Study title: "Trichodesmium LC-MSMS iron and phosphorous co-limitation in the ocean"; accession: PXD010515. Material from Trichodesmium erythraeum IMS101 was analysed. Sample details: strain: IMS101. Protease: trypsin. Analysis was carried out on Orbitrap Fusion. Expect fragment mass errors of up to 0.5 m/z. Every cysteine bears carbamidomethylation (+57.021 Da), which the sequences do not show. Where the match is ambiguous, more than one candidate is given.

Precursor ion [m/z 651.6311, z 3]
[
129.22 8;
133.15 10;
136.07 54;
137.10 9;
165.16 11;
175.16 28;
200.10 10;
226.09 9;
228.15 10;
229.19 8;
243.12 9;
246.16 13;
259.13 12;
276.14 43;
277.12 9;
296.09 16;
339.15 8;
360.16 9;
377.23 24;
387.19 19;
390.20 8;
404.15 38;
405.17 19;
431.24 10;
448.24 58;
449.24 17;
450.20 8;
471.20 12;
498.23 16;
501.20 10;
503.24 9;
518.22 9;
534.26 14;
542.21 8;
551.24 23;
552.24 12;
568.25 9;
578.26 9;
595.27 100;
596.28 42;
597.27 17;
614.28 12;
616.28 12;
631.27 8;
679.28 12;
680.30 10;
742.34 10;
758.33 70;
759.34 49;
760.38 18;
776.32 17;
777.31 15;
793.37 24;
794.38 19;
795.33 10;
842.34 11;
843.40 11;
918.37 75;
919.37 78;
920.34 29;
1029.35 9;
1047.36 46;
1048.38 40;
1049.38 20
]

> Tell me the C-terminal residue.
R = arginine.

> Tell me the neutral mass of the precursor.
With 1.00728 as the proton mass, (m/z − 1.00728) × 3 = 1951.871 Da.

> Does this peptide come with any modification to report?
None to report.

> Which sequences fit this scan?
{"FQQFQNLECYFAMAR": 0.99}

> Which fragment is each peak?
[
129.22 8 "unassigned";
133.15 10 "unassigned";
136.07 54 "imm. Y";
137.10 9 "unassigned";
165.16 11 "unassigned";
175.16 28 "y1";
200.10 10 "unassigned";
226.09 9 "unassigned";
228.15 10 "y2-H2O";
229.19 8 "unassigned";
243.12 9 "unassigned";
246.16 13 "y2";
259.13 12 "b2-NH3";
276.14 43 "b2";
277.12 9 "unassigned";
296.09 16 "unassigned";
339.15 8 "unassigned";
360.16 9 "y3-NH3";
377.23 24 "y3";
387.19 19 "b3-NH3";
390.20 8 "unassigned";
404.15 38 "b3";
405.17 19 "unassigned";
431.24 10 "y4-NH3";
448.24 58 "y4";
449.24 17 "y4+i";
450.20 8 "unassigned";
471.20 12 "unassigned";
498.23 16 "unassigned";
501.20 10 "unassigned";
503.24 9 "unassigned";
518.22 9 "b8^2";
534.26 14 "b4-NH3";
542.21 8 "unassigned";
551.24 23 "b4";
552.24 12 "unassigned";
568.25 9 "unassigned";
578.26 9 "y5-NH3";
595.27 100 "y5";
596.28 42 "y5+i";
597.27 17 "unassigned";
614.28 12 "unassigned";
616.28 12 "unassigned";
631.27 8 "unassigned";
679.28 12 "b5";
680.30 10 "unassigned";
742.34 10 "unassigned";
758.33 70 "y6";
759.34 49 "unassigned";
760.38 18 "unassigned";
776.32 17 "b6-NH3";
777.31 15 "unassigned";
793.37 24 "b6";
794.38 19 "unassigned";
795.33 10 "unassigned";
842.34 11 "unassigned";
843.40 11 "unassigned";
918.37 75 "y7";
919.37 78 "unassigned";
920.34 29 "unassigned";
1029.35 9 "unassigned";
1047.36 46 "y8";
1048.38 40 "unassigned";
1049.38 20 "unassigned"
]